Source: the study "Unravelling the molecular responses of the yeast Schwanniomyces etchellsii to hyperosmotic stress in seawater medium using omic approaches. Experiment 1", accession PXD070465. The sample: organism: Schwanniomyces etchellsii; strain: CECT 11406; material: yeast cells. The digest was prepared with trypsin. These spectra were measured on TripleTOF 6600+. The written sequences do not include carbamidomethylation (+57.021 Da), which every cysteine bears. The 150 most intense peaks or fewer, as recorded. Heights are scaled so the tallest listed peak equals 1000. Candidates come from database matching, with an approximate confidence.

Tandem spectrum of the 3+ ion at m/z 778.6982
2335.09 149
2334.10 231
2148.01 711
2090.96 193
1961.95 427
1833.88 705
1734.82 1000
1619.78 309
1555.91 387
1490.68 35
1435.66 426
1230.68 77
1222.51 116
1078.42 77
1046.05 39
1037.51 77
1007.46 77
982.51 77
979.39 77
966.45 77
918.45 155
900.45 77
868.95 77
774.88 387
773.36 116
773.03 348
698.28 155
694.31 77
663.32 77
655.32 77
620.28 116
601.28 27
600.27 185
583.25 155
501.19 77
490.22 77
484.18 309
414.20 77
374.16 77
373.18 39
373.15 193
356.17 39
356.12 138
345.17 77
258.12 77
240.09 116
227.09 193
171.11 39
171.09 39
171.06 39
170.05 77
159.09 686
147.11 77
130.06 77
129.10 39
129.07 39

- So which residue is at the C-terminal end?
  R, arginine.

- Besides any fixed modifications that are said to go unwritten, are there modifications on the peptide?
  None.

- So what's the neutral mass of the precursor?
  M = (m/z − 1.00728) × 3 = 2333.073 Da.

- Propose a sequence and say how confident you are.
  WGEQVDALPVMEREEFNER
Posterior probability: 0.99
Could also be: none

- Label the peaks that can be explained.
  imm. W at 159.09; b3 at 373.15; GEQV internal at 414.20; b4-NH3 at 484.18; b5-NH3 at 583.25; b5 at 600.27; b5 isotope at 601.28; y9++ at 620.28; y5 at 694.31; b6-NH3 at 698.28; parent-NH3+++ at 773.03; parent-NH3+++ isotope at 773.36; y12++ at 774.88; b17-NH3++ at 1007.46; y9-NH3 at 1222.51; y11 at 1435.66; y13 at 1619.78; y14 at 1734.82; y15 at 1833.88; y16 at 1961.95; y17 at 2090.96; y18 at 2148.01

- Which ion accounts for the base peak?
  m/z 1734.82: y14, the last 14 residues (DALPVMEREEFNER), charge 1+.

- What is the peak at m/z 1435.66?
  Assignment for m/z 1435.66: y11, i.e. the last 11 residues (PVMEREEFNER), charge 1+.